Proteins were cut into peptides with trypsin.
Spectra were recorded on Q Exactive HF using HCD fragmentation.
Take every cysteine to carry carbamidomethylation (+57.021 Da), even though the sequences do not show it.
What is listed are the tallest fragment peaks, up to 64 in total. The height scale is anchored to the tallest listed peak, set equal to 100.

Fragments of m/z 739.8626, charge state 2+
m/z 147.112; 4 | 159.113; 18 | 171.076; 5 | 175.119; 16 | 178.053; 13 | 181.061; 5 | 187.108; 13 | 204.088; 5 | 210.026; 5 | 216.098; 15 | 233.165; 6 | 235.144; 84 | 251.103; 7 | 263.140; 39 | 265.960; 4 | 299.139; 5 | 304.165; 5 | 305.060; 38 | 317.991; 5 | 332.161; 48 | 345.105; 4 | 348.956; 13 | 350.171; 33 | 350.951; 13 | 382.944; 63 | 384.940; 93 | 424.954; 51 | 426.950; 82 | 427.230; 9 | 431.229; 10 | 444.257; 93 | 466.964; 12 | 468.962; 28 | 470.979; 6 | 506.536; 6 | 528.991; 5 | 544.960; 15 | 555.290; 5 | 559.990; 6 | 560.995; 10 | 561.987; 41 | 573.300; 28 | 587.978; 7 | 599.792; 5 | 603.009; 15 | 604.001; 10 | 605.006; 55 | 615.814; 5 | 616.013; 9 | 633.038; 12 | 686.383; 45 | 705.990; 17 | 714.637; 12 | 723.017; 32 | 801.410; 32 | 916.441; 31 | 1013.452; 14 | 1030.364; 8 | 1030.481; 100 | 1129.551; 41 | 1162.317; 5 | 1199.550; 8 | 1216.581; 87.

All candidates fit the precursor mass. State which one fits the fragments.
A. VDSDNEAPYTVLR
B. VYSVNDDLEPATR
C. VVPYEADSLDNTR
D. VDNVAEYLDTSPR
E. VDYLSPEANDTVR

Final answer: B, VYSVNDDLEPATR.

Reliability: firm, 99%
What each peak is: int. SV-CO (159.113) | y1+ (175.119) | int. SV (187.108) | a2+ (235.144) | int. YS (251.103) | b2+ (263.140) | b3-H2O+ (332.161) | int. NDD (345.105) | b3+ (350.171) | y4-NH3+ (427.230) | b4-H2O+ (431.229) | y4+ (444.257) | y5-H2O+ (555.290) | y5+ (573.300) | y11-H2O++ (599.792) | y6+ (686.383) | y7+ (801.410) | y8+ (916.441) | y9-NH3+ (1013.452) | y9+ (1030.481) | y10+ (1129.551) | y11-NH3+ (1199.550) | y11+ (1216.581)